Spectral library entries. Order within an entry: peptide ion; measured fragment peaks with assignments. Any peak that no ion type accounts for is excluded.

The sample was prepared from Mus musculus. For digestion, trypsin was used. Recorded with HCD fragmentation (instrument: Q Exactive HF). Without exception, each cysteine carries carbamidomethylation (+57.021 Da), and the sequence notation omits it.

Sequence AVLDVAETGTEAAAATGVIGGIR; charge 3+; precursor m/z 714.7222
143.118 42 <a2>; 171.113 39 <b2>; 175.119 15 <y1>; 201.087 8 <int(AE)>; 231.099 6 <int(ET)>;
284.198 8 <b3>; 286.141 9 <int(DVA)>; 328.187 12 <int(VLD)>; 345.225 13 <y3>; 371.228 9 <a4>;
399.225 38 <b4>; 402.247 48 <y4>; 415.185 5 <int(DVAE)>; 498.292 22 <b5>; 515.330 43 <y5>;
569.332 10 <b6>; 614.400 25 <y6>; 671.420 100 <y7>; 698.372 7 <b7>; 772.469 77 <y8>;
825.494 16 <y9-H2O>; 843.507 64 <y9>; 896.530 13 <y10-H2O>; 914.543 44 <y10>; 967.569 7 <y11-H2O>;
985.579 22 <y11>; 1056.621 13 <y12>; 1068.515 8 <b11-H2O>; 1086.525 7 <b11>
Match probability: 99%

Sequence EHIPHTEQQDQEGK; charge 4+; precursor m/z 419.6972
147.113 28 <y1>; 186.124 18 <y2-H2O>; 187.108 11 <y2-NH3>; 204.135 76 <y2>; 207.124 9 <int(PH-CO)>;
235.119 33 <int(PH)>; 239.114 8 <a2>; 244.093 11 <int(QD)>; 249.099 100 <b2-H2O>; 267.109 60 <b2>;
298.650 9 <b5-H2O++>; 315.166 68 <y3-H2O>; 333.177 23 <y3>; 349.175 17 <b6-H2O++>; 358.181 13 <b6++>;
362.182 37 <b3-H2O>; 380.193 47 <b3>; 413.696 31 <b7-H2O++>; 422.703 22 <b7++>; 443.226 19 <y4-H2O>;
444.209 64 <y4-NH3>; 461.236 22 <y4>; 465.209 10 <int(PHTE)>; 477.725 30 <b8-H2O++>; 486.732 27 <b8++>;
559.239 7 <y5-NH3>; 576.263 34 <y5>; 593.269 19 <int(PHTEQ)>; 687.293 8 <y6-NH3>; 826.382 8 <b7-H2O>;
844.393 8 <b7>
Match probability: 99%

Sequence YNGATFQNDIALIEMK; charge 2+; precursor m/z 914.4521
147.113 52 <y1>; 278.114 80 <b2>; 278.154 65 <y2>; 335.135 91 <b3>; 389.187 48 <y3-H2O>;
407.196 74 <y3>; 520.279 100 <y4>; 633.362 72 <y5>; 704.402 72 <y6>; 1174.615 76 <y10>;
1321.683 72 <y11>; 1422.731 88 <y12>
Match probability: 99%

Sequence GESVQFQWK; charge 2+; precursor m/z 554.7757
147.113 26 <y1>; 159.077 88 <a2>; 159.092 15 <imm. W>; 159.113 68 <int(SV-CO)>; 169.097 6 <int(SV-H2O)>;
187.072 99 <b2>; 187.108 21 <int(SV)>; 228.135 13 <int(VQ)>; 256.093 63 <b3-H2O>; 274.104 43 <b3>;
276.135 25 <int(QF)>; 297.156 9 <int(SVQ-H2O)>; 315.166 19 <int(SVQ)>; 333.193 84 <y2>; 355.162 19 <b4-H2O>;
404.194 23 <int(QFQ)>; 443.241 22 <y3-H2O>; 444.225 32 <y3-NH3>; 461.251 22 <y3>; 590.269 8 <int(QFQW)>;
608.320 97 <y4>; 719.353 68 <y5-NH3>; 736.379 100 <y5>; 835.448 34 <y6>; 905.456 7 <y7-NH3>;
922.480 86 <y7>
Match probability: 99%